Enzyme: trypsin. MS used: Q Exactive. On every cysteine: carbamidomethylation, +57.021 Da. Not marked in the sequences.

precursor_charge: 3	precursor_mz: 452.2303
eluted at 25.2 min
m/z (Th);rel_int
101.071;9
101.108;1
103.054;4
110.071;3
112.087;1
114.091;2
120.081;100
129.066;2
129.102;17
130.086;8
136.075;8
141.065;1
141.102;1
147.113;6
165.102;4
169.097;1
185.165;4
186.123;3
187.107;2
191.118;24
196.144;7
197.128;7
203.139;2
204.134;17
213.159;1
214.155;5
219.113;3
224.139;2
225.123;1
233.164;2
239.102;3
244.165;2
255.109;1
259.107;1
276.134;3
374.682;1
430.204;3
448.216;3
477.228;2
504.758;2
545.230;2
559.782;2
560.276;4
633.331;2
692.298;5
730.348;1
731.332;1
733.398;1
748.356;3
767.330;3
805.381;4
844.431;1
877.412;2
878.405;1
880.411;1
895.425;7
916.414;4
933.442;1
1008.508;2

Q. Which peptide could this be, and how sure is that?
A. AFQLFDRTGDGK (confidence 99%)

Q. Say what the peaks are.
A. 101.071 = imm. Q, 101.108 = imm. K, 112.087 = imm. R-NH3, 120.081 = imm. F, 129.102 = y1-H2O, 130.086 = y1-NH3, 147.113 = y1, 186.123 = y2-H2O, 187.107 = y2-NH3, 191.118 = a2, 204.134 = y2, 219.113 = b2, 276.134 = internal FQ, 374.682 = y7++, 430.204 = internal DRTG, 448.216 = y8++, 477.228 = y5, 504.758 = y9++, 559.782 = y10-H2O++, 560.276 = y10-NH3++, 633.331 = y6, 730.348 = y7-H2O, 731.332 = y7-NH3, 748.356 = y7, 877.412 = y8-H2O, 878.405 = y8-NH3, 895.425 = y8, 1008.508 = y9

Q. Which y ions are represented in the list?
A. y1, y2, y5, y6, y7, y8 and y9.

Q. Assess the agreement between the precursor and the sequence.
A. m/z (calc) = 452.2298; error = +1.0 ppm.

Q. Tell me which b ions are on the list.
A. b2.